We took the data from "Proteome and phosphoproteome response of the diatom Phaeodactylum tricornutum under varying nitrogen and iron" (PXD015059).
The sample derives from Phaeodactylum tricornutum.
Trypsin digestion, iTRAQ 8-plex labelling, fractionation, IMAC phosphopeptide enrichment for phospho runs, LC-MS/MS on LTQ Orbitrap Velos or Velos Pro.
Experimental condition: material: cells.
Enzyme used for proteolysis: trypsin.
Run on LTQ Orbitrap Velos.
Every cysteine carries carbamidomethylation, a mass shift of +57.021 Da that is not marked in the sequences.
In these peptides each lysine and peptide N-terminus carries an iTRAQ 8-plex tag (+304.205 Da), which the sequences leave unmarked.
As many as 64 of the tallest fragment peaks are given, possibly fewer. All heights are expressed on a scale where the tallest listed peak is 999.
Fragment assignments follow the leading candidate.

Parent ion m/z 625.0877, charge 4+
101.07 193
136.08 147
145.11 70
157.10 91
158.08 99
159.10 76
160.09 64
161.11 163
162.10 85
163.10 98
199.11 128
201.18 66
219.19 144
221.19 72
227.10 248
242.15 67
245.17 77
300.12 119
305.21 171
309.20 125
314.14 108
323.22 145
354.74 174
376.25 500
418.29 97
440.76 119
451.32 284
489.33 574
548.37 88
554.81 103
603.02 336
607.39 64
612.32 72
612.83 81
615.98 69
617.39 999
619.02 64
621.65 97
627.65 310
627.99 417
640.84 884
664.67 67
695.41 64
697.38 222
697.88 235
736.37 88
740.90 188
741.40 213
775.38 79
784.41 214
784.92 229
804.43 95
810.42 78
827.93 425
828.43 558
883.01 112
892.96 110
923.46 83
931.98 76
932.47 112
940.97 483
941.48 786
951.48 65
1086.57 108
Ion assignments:
- 451.32: y1 +K
- 354.74: y3(2+) +TR
- 440.76: y5(2+) +GD
- 554.81: y7(2+) +LD
- 612.32: y8(2+) +D
- 640.84: y9(2+) +G
- 697.38: y10(2+) +L
- 740.90: y11(2+) +S
- 784.41: y12(2+) +S
- 827.93: y13(2+) +S
- 940.97: y15(2+) +PE
- 627.65: y15(3+)
- 376.25: b1 +A
- 489.33: b2 +I
- 617.39: b3 +Q
- 1086.57: b8-18
- 199.11: int. PE-28
- 227.10: int. PE
- 242.15: int. IQ
- 314.14: int. PES
- 101.07: imm Q
- 612.83: y8(2+) M+1
- 627.99: y15(3+) M+1
- 697.88: y10(2+) M+1
- 741.40: y11(2+) M+1
- 784.92: y12(2+) M+1
- 828.43: y13(2+) M+1
- 941.48: y15(2+) M+1
Peptide call: AIQPESSSLGDLDGDTRK [99%]
Chemical formula: C91[13C]14H177N29[15N]2O38 | Monoisotopic mass: 2496.3281 Da | Precursor error: -2.6 ppm | Share of listed intensity explained: 71% | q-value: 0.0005 | Protein: CS domain-containing protein (PTTT1_LOCUS4464, A0A8J9WZX5) | Protein positions: 120-137 | Taxon: Phaeodactylum tricornutum | Observed mass: 2496.322 Da